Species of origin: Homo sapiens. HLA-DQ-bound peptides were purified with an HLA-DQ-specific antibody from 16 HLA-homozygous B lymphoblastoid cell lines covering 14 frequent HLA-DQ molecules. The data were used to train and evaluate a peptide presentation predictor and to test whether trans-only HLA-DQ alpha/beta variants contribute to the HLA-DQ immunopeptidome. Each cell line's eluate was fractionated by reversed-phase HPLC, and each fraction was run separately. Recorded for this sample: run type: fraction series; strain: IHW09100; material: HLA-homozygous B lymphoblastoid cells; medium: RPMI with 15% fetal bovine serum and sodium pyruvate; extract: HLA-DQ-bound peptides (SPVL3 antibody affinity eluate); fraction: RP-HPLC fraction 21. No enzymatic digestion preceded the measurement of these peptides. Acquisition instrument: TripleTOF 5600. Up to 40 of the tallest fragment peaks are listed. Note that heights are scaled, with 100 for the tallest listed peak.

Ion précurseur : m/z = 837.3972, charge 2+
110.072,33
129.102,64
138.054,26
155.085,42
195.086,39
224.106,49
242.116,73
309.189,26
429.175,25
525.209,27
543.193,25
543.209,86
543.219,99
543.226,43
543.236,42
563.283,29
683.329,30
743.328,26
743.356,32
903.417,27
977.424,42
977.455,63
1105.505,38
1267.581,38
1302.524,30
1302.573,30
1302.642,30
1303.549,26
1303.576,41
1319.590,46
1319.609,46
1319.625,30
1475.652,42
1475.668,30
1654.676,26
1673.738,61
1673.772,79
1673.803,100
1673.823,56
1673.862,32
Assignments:
543.219	y(5)
1673.772	precursor
242.116	b(3)
224.106	b(3)-H2O
1319.590	y(12)
155.085	b(2)
977.424	y(9)
1303.576	y(12)-NH3 M+1
1105.505	y(10)
110.072	imm. H
1302.573	y(12)-NH3
525.209	y(5)-H2O
743.328	y(7)
Matches:
* GPSIDVQSFTVHGDSQ, 0.90
PTMs: none
Elemental formula: C71H108N20O27
Calculated mass: 1672.7693 Da
Explained intensity: 36%
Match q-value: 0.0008
Source protein: Dermatan-sulfate epimerase (DSE, Q9UL01)
Position in protein: 666-681
Precursor neutral mass: 1672.780 Da